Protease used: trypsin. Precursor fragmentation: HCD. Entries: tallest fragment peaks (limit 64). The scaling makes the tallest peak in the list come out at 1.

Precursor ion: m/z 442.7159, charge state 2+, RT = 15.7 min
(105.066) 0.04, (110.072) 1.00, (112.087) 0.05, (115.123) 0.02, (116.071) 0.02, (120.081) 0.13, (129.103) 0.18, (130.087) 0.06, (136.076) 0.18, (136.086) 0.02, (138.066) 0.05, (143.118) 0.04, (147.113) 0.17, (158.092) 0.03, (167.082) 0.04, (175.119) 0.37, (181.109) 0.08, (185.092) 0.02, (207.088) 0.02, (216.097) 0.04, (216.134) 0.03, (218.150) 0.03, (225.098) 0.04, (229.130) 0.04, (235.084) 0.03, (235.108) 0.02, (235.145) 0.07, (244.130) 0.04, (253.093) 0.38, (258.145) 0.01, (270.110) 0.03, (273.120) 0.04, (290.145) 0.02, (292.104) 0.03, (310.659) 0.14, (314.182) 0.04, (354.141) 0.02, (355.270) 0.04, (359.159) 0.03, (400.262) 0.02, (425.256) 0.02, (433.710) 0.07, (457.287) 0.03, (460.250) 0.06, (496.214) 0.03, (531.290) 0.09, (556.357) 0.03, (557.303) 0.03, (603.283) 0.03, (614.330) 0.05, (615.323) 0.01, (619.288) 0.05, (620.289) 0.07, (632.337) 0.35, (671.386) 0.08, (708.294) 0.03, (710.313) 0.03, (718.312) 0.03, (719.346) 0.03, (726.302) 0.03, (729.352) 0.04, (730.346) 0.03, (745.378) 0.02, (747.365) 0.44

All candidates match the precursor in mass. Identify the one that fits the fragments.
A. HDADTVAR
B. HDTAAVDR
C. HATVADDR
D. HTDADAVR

B fits best.

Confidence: confident, 99%
Peak assignments: 110.072 imm H, 112.087 imm R-NH3, 158.092 y1-NH3, 175.119 y1, 225.098 a2, 235.084 b2-H2O, 244.130 TAA internal, 253.093 b2, 273.120 y2-NH3, 290.145 y2, 354.141 b3, 359.159 DTAA internal, 433.710 p-H2O++, 460.250 y4, 496.214 b5, 531.290 y5, 614.330 y6-H2O, 632.337 y6, 710.313 b7, 729.352 y7-H2O, 730.346 y7-NH3, 747.365 y7